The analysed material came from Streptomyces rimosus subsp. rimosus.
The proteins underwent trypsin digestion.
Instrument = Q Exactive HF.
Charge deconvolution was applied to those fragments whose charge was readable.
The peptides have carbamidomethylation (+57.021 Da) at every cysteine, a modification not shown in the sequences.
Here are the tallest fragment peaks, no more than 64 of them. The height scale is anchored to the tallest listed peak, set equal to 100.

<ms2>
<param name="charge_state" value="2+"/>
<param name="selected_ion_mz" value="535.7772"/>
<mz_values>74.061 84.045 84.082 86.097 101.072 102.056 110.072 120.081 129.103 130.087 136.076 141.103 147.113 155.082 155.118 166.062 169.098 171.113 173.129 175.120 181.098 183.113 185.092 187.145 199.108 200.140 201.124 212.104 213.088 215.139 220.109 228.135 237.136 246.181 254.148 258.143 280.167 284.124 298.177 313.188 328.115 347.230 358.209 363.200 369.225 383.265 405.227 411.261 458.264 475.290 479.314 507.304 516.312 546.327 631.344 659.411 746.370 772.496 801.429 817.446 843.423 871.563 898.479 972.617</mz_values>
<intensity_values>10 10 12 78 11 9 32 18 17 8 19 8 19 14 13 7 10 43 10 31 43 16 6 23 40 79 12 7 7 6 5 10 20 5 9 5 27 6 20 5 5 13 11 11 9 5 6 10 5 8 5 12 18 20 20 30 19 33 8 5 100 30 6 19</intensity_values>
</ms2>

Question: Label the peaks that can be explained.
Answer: 175.12 (y1) | 516.31 (y4) | 631.34 (y5) | 746.37 (y6) | 843.42 (y7) | 228.14 (b2) | 200.14 (a2) | 328.12 (int(PDD)) | 84.05 (imm E-H2O) | 86.10 (imm L/I) | 102.06 (imm E)

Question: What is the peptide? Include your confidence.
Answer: NIPDDVLER
Confidence: confident
Could also be: -

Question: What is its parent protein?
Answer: Membrane dipeptidase (Peptidase family M19) (SRIMR7_24930, A0ABY3Z503), residues 227 to 235.

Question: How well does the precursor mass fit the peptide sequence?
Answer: Taking 535.7775 as the calculated m/z, the error equals -0.5 ppm.

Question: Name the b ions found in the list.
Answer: b2.

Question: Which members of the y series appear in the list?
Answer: y1, y4, y5, y6 and y7.